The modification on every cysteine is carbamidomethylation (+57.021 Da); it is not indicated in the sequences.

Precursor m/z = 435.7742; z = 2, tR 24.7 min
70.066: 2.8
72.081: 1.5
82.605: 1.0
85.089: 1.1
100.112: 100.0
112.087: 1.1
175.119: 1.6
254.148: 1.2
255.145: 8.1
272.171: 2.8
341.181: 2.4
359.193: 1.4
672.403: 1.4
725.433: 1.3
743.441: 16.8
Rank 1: VISVSIPR
Reliability: uncertain
Fragment annotation: 255.145 (y2-NH3+), 70.066 (imm P), 272.171 (y2+), 175.119 (y1+), 72.081 (imm V), 112.087 (imm R-NH3)

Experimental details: The protease used was trypsin. Fragmentation by HCD.